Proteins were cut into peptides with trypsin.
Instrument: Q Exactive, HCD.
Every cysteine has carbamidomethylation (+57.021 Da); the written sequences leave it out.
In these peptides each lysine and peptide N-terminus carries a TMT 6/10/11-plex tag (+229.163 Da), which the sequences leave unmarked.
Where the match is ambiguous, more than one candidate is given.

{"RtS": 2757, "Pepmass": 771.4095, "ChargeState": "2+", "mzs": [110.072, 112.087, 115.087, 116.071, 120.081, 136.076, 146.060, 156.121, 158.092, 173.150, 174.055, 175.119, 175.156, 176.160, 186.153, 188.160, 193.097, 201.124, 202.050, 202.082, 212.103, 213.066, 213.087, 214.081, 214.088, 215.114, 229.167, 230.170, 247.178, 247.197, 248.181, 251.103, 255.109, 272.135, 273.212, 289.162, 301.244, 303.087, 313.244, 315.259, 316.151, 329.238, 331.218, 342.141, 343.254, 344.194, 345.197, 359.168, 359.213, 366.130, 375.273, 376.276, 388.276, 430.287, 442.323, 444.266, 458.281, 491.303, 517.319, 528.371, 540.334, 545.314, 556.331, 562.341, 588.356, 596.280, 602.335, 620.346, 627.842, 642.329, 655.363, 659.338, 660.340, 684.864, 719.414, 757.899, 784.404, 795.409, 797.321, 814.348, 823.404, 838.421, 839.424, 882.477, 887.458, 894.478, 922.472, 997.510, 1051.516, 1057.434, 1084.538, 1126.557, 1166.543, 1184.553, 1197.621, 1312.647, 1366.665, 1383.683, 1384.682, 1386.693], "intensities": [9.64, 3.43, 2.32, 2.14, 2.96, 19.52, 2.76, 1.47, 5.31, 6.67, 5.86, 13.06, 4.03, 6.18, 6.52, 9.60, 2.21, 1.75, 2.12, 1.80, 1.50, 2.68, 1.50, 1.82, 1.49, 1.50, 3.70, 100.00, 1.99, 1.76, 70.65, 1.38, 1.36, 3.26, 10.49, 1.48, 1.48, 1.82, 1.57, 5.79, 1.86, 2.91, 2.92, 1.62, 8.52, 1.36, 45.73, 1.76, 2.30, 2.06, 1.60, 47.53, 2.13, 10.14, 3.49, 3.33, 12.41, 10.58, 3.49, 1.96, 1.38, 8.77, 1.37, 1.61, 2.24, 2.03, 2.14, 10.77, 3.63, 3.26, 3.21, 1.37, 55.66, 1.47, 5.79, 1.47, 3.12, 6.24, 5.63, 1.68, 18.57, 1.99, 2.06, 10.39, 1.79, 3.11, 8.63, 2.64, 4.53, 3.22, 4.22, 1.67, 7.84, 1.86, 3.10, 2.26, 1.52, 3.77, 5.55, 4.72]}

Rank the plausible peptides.
DLSDYVEDK
Reliability: 0.99
Competing matches: none in contention

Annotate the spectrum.
136.076 Imm-Y, 201.124 int(LS), 230.170 intact tag, 316.151 int(LSD), 345.197 b1+, 366.130 int(SDY), 376.276 y1+, 430.287 a2+, 458.281 b2+, 491.303 y2+, 517.319 a3+, 545.314 b3+, 602.335 y3-H2O+, 620.346 y3+, 642.329 b4-H2O+, 660.340 b4+, 719.414 y4+, 795.409 a5+, 823.404 b5+, 882.477 y5+, 894.478 a6+, 922.472 b6+, 997.510 y6+, 1051.516 b7+, 1084.538 y7+, 1166.543 b8+, 1197.621 y8+

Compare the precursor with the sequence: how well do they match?
The m/z should be 771.4086 in theory, so the error is +1.2 ppm.

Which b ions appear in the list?
b1, b2, b3, b4, b5, b6, b7 and b8.